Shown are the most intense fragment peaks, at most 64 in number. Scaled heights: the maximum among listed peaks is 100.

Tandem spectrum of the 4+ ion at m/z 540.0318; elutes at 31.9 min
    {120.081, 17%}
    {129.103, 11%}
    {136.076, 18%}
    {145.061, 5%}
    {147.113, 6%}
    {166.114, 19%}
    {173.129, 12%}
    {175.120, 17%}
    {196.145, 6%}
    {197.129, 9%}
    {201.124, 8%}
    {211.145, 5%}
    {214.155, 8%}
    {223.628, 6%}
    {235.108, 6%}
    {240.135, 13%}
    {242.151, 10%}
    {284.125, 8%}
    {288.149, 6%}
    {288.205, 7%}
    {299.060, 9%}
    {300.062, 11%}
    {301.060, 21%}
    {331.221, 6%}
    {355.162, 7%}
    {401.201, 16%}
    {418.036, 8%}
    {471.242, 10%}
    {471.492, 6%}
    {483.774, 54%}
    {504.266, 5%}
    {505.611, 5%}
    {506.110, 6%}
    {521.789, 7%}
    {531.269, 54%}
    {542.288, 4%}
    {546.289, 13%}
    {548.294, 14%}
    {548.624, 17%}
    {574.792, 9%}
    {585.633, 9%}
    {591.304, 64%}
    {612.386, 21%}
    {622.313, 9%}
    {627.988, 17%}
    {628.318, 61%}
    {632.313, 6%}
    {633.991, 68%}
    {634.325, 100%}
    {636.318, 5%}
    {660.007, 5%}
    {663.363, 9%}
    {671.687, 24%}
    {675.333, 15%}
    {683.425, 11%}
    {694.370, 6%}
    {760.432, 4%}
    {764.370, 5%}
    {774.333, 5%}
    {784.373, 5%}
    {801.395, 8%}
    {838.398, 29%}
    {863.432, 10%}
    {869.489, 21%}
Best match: GSLQEESLRDKIPEEDRR (prob. 99%)
Modifications: none; Elemental formula: C88H149N29O34; Error: +7.4 ppm; Explained intensity: 40%; Cleavages seen: 11 of 17; Source protein: Heat shock 70 kDa protein 6 (HSPA6, P17066); Protein's organism: Homo sapiens; Measured neutral mass: 2156.098 Da; Residues the ladder does not order: G1-S2, E6-D10, P13-E14
Peak assignments: b2 145.06 | y2^2 166.11 | y1 175.12 | y3^2 223.63 | b3-18 240.14 | y4^2 288.15 | y2 331.22 | y6^2 401.20 | y8^2 521.79 | y13^3 548.29 | y13^3 iso1 548.62 | y14^3 591.30 | b11^2 622.31 | y15^3 633.99 | y15^3 iso1 634.33 | y16^3 671.69 | y6 801.40

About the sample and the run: The biological material was derived from Homo sapiens. The proteins were cleaved with trypsin. The peptide ions were fragmented by HCD.